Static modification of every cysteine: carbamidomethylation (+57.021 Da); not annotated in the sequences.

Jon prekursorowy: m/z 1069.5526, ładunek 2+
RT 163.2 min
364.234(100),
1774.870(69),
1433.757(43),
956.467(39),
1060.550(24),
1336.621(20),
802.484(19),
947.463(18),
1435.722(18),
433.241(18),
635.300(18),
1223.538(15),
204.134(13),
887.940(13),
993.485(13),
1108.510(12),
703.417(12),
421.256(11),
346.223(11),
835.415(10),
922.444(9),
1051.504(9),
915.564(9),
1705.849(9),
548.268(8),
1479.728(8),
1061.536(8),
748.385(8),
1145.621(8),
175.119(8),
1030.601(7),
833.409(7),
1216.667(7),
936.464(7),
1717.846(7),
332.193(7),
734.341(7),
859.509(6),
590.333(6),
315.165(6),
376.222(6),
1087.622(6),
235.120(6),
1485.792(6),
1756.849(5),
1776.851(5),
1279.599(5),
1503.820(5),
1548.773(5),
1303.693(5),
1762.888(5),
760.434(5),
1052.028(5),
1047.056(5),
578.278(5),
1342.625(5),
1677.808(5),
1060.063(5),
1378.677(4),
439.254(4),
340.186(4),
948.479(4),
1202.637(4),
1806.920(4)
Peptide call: not identified

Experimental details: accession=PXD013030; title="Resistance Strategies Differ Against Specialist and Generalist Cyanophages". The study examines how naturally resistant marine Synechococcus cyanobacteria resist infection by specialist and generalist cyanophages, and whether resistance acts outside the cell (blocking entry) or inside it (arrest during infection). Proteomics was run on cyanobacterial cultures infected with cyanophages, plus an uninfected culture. The sample: organism: Synechococcus; treatment: cyanophage infection. Digestion of the proteins employed trypsin. How were the spectra acquired? On Q Exactive, using HCD.